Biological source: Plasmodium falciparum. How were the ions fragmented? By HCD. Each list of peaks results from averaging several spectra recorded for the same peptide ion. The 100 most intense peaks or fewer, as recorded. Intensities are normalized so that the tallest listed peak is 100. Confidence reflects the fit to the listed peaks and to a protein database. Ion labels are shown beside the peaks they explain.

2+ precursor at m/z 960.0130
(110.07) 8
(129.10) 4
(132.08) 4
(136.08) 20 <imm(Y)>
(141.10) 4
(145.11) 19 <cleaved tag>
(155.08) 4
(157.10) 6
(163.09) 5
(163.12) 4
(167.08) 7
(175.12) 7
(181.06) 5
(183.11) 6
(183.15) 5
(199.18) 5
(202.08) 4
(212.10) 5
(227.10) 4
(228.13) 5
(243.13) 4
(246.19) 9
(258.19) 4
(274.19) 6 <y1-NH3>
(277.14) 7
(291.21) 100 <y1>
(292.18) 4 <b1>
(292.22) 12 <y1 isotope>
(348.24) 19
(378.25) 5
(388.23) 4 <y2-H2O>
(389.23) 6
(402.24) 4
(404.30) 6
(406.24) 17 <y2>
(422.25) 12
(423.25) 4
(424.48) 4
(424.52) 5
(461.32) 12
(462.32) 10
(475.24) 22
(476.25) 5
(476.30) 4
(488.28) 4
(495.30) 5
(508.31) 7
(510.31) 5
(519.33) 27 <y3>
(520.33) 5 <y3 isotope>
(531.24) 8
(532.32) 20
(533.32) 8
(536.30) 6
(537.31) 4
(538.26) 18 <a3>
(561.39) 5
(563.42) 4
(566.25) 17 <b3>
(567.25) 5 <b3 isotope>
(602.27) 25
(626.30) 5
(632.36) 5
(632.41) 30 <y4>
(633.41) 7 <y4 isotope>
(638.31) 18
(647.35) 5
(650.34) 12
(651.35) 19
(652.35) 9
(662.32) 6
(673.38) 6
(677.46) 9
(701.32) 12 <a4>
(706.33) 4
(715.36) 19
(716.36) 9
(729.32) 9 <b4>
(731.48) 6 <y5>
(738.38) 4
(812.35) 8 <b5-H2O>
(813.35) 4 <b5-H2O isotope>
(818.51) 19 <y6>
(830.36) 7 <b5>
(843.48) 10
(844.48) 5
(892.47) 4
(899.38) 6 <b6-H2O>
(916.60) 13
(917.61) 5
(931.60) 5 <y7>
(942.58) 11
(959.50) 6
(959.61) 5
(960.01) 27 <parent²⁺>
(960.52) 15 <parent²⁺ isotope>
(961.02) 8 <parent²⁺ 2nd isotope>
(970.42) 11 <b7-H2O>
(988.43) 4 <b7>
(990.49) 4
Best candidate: [+144.1021]-FNC[+57.0215]YTSAISVLLDK[+144.1021] - near certain, 99%
Modifications: an iTRAQ 4-plex tag on the N-terminus, carbamidomethylation on C3 and an iTRAQ 4-plex tag on K14
Backbone bonds with an ion: 11 of 13
Order not shown by the fragments: N2-C3, S6-A7